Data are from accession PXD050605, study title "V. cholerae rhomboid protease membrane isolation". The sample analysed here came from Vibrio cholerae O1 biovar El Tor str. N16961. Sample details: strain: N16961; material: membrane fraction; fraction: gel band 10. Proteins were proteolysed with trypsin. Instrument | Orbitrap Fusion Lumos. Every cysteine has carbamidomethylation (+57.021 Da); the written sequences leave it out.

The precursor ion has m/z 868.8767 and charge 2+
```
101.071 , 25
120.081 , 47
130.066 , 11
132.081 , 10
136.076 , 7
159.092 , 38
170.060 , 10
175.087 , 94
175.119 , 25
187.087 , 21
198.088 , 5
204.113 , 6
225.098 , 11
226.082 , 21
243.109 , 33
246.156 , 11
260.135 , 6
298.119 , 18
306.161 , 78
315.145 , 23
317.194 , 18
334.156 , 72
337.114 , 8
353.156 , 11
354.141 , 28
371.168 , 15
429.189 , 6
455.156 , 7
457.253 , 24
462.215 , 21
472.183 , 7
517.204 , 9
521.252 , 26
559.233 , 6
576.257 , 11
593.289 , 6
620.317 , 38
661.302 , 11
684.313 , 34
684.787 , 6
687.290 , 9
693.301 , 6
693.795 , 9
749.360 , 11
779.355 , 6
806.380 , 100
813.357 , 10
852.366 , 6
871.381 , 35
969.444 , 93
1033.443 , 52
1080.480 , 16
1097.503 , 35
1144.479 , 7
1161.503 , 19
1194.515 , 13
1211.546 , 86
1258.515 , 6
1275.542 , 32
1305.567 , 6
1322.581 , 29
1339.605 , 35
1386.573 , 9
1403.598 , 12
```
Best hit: FWQNQYGEYGM(+15.99)AAR (confident)
Calculated mass: 1735.7413 Da | Error: -1.4 ppm | Bonds covered: 10 of 13 | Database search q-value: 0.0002 | Residues the ladder does not order: F1-W2, Y6-G7, G10-M11
Fragment annotation:
immonium Q: 101.07
immonium F: 120.08
immonium Y: 136.08
immonium W: 159.09
y1: 175.12
y2: 246.16
a2: 306.16
y3: 317.19
b2: 334.16
QNQ internal: 371.17
WQN internal: 429.19
y5-CH4SO: 457.25
b3: 462.22
y5: 521.25
b4-NH3: 559.23
b4: 576.26
y6-CH4SO: 620.32
y6: 684.31
b5-NH3: 687.29
y12-H2O++: 693.30
y12-NH3++: 693.80
y7-CH4SO: 749.36
y8-CH4SO: 806.38
y7: 813.36
y8-H2O: 852.37
y9-CH4SO: 969.44
y9: 1033.44
y10-CH4SO: 1097.50
y10-NH3: 1144.48
y10: 1161.50
y11-CH4SO: 1211.55
y11-NH3: 1258.52
y11: 1275.54
y12-CH4SO: 1339.61
y12-NH3: 1386.57
y12: 1403.60